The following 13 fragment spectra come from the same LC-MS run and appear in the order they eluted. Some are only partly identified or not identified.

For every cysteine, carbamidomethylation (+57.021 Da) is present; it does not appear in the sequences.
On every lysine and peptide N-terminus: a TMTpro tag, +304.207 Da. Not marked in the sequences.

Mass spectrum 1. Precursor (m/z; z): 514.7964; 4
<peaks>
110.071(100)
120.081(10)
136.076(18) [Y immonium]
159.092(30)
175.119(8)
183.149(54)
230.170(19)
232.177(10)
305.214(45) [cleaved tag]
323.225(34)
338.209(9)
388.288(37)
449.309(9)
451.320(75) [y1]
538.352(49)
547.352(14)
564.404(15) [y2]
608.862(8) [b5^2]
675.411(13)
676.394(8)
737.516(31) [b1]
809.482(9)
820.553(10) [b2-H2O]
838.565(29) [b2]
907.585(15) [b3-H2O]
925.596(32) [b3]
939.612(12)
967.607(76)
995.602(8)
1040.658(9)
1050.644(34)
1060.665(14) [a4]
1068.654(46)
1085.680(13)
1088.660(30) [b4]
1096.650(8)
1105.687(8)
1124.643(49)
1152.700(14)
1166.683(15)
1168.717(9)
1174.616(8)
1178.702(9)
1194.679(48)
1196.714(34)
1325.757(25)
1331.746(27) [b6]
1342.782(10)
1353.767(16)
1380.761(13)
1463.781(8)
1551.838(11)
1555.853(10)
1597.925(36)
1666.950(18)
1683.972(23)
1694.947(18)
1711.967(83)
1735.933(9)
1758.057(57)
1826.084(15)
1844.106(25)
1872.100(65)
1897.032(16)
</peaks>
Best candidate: KTSYQDCIK picked at isotope +1 - 90%

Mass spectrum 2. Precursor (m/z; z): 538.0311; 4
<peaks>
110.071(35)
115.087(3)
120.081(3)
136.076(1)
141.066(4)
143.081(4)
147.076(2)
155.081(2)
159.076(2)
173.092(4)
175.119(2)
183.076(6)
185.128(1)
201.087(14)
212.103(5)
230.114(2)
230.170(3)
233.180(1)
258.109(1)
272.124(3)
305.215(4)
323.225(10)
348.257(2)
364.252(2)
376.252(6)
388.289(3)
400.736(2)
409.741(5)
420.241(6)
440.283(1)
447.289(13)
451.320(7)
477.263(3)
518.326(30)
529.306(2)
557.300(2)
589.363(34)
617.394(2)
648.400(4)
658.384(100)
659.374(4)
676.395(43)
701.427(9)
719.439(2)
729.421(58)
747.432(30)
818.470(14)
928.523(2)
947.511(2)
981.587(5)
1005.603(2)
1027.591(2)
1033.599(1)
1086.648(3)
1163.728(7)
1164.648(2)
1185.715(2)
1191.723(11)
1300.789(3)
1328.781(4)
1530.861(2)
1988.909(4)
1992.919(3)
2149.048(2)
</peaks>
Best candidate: no peptide assigned

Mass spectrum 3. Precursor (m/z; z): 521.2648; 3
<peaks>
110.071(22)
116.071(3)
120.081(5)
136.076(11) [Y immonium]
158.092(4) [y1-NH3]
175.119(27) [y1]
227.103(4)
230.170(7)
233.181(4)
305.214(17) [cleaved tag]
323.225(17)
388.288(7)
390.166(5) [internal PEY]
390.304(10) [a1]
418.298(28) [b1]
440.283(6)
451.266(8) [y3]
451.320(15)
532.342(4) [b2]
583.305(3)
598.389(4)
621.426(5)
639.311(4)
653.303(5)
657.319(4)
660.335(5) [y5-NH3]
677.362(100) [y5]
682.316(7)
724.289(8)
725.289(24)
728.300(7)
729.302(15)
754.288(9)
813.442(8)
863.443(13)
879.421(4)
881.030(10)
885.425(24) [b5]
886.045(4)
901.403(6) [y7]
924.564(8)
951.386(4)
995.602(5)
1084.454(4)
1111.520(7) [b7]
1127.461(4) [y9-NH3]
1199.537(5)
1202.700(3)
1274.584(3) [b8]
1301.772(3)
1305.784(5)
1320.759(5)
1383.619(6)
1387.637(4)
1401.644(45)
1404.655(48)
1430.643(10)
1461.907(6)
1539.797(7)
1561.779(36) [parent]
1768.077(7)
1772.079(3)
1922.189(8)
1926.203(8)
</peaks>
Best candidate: INESDPEYLR with a sodium ion in place of a proton (+21.982 Da); the site is not settled - 90%
Protein match: Gamma-adducin (Add3, Q62847)

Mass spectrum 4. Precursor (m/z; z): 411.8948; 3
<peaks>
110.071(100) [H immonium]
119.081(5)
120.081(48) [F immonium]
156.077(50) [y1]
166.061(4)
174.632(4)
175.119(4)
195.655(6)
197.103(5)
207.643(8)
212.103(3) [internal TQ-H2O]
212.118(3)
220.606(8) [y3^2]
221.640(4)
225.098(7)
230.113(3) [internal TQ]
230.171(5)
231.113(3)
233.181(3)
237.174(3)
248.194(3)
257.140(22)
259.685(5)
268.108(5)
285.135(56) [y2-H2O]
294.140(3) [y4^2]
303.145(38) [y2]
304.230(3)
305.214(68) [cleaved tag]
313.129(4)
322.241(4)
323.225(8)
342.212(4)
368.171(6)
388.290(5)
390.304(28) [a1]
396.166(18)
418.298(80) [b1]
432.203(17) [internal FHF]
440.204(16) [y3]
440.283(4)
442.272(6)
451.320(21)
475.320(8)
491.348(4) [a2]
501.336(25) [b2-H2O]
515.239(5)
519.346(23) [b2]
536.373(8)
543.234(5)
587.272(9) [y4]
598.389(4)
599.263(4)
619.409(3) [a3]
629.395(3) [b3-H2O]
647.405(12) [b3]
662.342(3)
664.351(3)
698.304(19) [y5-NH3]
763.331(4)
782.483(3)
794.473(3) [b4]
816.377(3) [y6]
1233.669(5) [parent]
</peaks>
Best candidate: LTQFHFH - 99%
Protein match: Carbonic anhydrase 1 (Ca1, B0BNN3)

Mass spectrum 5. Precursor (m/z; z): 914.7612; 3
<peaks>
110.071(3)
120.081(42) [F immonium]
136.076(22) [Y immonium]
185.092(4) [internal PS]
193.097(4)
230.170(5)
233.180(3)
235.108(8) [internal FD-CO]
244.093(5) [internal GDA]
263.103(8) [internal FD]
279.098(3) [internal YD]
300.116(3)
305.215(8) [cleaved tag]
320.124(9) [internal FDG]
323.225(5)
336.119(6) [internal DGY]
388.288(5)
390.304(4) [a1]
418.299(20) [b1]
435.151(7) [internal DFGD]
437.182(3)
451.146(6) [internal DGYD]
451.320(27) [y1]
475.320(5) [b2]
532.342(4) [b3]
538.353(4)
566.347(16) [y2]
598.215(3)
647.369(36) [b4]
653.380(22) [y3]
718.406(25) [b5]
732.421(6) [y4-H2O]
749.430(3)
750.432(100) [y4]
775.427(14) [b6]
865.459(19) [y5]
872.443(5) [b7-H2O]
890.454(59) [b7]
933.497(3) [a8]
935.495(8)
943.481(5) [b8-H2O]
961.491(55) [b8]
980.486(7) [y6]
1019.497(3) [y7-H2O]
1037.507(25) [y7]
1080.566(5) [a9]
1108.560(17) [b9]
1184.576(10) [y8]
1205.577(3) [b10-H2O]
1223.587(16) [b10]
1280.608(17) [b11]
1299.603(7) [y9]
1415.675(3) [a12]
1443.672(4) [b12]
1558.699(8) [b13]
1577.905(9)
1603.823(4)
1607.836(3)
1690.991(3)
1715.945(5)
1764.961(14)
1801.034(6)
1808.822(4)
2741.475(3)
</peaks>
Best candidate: IGGDAGDAFDGYDFGDDPSDK - 99%
Protein match: Fibrinogen gamma chain (Fgg, P02680)

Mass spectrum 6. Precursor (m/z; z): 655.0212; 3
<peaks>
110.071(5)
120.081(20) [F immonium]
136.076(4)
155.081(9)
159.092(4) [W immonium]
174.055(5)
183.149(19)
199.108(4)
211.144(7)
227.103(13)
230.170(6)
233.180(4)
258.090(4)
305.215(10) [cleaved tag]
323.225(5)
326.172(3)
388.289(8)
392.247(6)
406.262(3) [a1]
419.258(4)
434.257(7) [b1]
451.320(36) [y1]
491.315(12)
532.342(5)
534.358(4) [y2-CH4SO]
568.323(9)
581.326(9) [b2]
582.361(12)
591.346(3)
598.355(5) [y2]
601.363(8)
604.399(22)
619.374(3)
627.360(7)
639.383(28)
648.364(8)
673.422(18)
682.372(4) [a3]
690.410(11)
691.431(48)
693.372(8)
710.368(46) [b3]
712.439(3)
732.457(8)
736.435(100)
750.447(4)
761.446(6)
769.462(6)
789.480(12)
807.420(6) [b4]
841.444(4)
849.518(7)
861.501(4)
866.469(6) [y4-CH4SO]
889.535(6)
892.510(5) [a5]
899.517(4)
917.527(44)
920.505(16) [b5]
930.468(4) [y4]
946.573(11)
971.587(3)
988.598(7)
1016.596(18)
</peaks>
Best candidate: EFEPLLNW[Dioxidation]M[Oxidation]K - 90%
Protein match: Endoplasmin (Hsp90b1, Q66HD0)

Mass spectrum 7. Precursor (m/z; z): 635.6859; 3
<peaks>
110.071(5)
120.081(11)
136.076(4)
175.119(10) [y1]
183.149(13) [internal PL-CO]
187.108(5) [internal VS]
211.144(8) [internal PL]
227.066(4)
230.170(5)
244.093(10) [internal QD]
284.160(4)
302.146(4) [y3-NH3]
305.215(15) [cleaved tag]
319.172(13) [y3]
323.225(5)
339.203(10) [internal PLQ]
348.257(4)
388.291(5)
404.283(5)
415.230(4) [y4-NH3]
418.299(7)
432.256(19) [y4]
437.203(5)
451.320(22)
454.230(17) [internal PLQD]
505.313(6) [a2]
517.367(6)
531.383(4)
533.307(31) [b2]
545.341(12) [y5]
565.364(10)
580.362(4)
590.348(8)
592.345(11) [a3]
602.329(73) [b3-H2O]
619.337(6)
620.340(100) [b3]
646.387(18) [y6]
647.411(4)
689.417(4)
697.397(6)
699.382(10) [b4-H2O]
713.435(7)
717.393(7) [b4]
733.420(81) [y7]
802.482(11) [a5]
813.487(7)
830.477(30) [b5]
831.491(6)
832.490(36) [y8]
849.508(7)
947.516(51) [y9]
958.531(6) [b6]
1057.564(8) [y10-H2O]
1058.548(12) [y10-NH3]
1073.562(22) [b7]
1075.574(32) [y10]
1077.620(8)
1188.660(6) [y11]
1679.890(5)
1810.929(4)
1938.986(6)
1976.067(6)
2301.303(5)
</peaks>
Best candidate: PMSPLQDVSTIIGSR - 99%
Protein match: RAB11-binding protein RELCH (Relch, A0A8I5ZRA1)

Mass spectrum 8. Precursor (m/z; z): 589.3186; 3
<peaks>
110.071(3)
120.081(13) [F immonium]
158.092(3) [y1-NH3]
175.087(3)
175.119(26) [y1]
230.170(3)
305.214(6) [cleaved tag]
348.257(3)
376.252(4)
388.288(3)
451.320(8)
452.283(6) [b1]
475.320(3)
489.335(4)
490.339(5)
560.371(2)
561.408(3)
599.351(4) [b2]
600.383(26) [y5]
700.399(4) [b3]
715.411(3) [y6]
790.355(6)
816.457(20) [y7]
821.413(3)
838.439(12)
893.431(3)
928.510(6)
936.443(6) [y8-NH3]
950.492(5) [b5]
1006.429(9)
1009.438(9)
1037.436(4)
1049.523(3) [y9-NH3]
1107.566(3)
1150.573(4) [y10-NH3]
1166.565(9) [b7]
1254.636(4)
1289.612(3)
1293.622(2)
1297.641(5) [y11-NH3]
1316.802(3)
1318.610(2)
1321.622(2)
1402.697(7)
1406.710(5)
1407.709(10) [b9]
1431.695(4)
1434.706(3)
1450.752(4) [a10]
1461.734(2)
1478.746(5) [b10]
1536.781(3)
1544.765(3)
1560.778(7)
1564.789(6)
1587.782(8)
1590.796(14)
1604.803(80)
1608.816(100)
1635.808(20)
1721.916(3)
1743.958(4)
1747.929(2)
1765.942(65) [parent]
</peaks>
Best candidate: FFTLDTDLQALR plus a sodium ion in place of a proton (+21.982 Da), site not determined - 90%
Protein match: Inactive phospholipase C-like protein 1 (Plcl1, Q62688)

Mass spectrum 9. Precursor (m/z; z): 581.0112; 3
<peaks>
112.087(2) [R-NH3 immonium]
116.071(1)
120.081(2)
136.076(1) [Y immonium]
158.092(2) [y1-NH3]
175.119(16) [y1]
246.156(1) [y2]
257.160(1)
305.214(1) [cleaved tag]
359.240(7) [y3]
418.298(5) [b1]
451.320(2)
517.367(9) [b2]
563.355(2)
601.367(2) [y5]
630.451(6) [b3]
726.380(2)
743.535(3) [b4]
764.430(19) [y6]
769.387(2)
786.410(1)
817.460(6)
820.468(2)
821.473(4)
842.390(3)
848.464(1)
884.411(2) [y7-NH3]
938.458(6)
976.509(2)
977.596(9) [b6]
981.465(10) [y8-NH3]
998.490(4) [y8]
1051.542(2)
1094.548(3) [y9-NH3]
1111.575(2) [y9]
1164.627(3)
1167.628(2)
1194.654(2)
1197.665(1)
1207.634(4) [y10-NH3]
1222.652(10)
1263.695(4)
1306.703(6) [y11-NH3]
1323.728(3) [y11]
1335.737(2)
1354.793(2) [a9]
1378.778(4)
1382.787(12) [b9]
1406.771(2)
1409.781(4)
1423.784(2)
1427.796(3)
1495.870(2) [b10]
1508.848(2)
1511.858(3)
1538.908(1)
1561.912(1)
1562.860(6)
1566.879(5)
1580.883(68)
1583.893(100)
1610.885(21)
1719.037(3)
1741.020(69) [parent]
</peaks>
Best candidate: IVILPDYLEIAR with a sodium ion in place of a proton (+21.982 Da) (unlocalised) - 90%
Protein match: Ubiquitin carboxyl-terminal hydrolase (Usp5, A6ILL7)

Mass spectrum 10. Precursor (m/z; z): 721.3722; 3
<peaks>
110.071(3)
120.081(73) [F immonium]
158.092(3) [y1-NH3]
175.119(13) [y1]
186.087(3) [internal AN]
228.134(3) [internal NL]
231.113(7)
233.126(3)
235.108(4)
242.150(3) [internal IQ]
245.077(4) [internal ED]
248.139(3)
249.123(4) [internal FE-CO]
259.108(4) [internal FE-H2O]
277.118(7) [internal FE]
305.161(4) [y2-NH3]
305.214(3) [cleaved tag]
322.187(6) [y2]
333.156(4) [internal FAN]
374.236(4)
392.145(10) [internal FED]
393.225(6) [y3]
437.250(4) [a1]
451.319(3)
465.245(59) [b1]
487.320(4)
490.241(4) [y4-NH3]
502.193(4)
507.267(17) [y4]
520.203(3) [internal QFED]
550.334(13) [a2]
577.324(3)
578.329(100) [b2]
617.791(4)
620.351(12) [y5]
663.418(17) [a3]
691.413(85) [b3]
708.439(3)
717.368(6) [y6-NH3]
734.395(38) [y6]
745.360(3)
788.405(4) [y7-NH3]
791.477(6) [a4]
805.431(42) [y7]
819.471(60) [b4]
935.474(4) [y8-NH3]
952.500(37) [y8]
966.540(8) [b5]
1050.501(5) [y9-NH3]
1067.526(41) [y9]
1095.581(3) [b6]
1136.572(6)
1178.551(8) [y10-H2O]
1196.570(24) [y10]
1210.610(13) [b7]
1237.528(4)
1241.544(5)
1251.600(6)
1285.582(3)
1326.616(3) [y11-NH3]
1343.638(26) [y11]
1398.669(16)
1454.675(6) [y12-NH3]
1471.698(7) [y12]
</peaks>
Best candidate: CLIQFEDFANLNAFR - 99%
Protein match: NADP-dependent malic enzyme (Me1, P13697)

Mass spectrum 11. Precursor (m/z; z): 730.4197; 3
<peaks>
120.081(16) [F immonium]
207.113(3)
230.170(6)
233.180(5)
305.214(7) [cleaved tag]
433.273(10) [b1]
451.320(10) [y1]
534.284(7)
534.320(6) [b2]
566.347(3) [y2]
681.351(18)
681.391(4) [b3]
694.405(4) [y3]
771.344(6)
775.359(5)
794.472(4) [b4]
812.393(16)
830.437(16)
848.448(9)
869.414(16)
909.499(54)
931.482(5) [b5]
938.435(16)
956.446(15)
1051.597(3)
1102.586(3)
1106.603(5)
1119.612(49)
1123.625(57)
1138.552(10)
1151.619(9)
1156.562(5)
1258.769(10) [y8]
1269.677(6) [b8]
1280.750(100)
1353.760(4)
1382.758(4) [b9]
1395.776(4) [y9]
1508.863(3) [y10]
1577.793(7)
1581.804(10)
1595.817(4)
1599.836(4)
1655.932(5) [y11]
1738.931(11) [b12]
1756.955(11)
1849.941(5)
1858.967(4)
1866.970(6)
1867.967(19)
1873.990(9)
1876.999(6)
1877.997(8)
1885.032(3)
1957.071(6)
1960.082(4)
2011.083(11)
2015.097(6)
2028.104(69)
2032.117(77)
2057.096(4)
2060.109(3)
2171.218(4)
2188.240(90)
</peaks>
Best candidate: QTFIDPLQLLQDK and a sodium ion in place of a proton (+21.982 Da), position not fixed by the fragments - 75%; or another sequence or form - 25%

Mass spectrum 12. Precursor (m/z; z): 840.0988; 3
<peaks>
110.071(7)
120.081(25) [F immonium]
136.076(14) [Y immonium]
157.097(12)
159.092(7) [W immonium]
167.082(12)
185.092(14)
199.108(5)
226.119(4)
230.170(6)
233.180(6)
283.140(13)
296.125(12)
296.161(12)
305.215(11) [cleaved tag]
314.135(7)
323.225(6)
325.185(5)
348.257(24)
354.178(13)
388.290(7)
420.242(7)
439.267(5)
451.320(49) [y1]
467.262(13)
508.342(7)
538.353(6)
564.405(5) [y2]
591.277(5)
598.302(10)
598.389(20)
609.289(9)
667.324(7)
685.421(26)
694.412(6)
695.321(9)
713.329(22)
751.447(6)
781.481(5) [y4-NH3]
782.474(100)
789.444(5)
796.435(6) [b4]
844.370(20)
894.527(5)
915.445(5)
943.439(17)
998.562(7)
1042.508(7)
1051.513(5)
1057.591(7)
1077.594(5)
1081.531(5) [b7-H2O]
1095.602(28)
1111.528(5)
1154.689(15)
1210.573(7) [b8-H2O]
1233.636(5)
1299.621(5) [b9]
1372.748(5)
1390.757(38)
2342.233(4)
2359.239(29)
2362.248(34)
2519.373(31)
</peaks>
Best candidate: SWAFSDTEAAMAFAYLK picked at isotope +1 - 70%; or another sequence or form - 30%

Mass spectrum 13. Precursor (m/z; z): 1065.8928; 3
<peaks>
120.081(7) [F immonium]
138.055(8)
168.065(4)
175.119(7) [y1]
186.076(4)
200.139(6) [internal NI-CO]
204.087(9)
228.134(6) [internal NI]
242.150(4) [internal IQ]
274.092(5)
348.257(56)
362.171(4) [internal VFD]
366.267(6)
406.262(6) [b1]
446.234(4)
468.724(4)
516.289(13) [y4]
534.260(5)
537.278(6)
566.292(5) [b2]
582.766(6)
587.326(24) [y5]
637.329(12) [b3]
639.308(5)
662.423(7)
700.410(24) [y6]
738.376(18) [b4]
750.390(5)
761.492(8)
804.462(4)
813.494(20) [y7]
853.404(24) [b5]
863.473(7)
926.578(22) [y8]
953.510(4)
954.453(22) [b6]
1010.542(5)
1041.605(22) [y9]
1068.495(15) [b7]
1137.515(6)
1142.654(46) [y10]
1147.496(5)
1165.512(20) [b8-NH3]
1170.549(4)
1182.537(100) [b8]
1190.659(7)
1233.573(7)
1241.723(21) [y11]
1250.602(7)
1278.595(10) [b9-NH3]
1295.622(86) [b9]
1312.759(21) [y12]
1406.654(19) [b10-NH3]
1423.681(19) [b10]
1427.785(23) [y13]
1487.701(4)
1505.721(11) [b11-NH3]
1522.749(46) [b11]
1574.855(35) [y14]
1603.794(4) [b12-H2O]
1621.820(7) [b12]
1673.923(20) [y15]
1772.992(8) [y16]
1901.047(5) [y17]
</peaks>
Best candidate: TCATDTNNIQVVFDAVTDIIIANNLR - 99%
Protein match: Guanine nucleotide-binding protein G(o) subunit alpha (Gnao1, P59215)

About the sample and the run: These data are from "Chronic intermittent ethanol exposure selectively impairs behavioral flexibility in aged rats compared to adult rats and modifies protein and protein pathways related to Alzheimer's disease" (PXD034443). The sample analysed here came from Rattus norvegicus. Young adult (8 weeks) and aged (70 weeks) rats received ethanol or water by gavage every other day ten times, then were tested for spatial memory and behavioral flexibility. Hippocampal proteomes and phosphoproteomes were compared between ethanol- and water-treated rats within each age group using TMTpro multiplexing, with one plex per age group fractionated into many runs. Experimental condition: material: hippocampus; time: aged (70 weeks old at start); tmt mix: ethanol gavage and water gavage rats; fraction: 12. Proteins were digested with trypsin. The measurements were made on Q Exactive HF.